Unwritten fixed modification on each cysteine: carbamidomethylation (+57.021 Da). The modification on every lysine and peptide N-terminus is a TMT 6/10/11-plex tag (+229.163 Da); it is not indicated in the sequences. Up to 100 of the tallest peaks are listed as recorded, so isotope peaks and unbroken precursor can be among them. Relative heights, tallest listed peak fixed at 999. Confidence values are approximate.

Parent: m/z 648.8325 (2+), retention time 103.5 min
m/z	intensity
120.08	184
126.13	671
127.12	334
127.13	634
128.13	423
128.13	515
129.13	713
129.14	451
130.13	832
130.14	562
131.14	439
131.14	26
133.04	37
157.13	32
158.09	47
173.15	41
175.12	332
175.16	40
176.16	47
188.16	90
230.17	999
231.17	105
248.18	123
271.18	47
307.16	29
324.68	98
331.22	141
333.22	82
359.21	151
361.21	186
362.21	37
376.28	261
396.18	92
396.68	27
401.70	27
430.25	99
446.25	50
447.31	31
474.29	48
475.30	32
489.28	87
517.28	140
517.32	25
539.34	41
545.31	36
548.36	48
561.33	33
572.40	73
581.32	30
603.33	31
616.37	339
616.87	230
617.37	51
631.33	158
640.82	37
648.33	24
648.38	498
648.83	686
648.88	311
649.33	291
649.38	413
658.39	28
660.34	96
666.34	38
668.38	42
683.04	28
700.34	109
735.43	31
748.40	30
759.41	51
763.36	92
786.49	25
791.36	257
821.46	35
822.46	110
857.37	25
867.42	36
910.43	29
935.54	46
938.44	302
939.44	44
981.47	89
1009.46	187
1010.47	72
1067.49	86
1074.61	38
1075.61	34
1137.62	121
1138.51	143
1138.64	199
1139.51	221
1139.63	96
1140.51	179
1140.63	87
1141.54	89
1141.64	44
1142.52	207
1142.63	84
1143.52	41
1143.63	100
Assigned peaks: 120.08 is immonium F; 126.13 is reporter ion; 127.12 is reporter ion; 127.13 is reporter ion; 128.13 is reporter ion; 128.13 is reporter ion; 129.13 is reporter ion; 129.14 is reporter ion; 130.13 is reporter ion; 130.14 is reporter ion; 131.14 is reporter ion; 131.14 is reporter ion; 133.04 is immonium C(cam); 158.09 is y1-NH3; 175.12 is y1; 230.17 is tag ion; 231.17 is tag ion iso1; 271.18 is y2-NH3; 331.22 is a1; 359.21 is b1; 430.25 is b2; 489.28 is a3; 517.28 is b3; 603.33 is a4; 631.33 is b4; 648.83 is parent^2+; 666.34 is y5; 763.36 is y6-NH3; 791.36 is b5; 867.42 is y7; 981.47 is a7; 1009.46 is b7; 1010.47 is b7 iso1
Proposed sequence: EASNCFAIR
Match confidence: confident, 99%
Modifications: only the fixed ones
Molecular formula: C52[13C]4H90N15[15N]O17S
Calculated mass: 1295.6495 Da
Error: +0.7 ppm
Backbone bonds with an ion: 7 of 8
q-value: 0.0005
Protein match: Integral membrane protein 2B (ITM2B, Q9Y287)
Residues: 244-252

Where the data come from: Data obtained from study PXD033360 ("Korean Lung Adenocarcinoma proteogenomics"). Derived from Homo sapiens. Sample conditions: material: lung tissue; clinical group: never-smoker lung adenocarcinoma without EGFR or ALK alteration; extract: tryptic peptides, high-pH reversed-phase fraction, global proteome; fraction: 6. The enzyme used for digestion was trypsin. The instrument in this experiment was Q Exactive; ions were fragmented by HCD.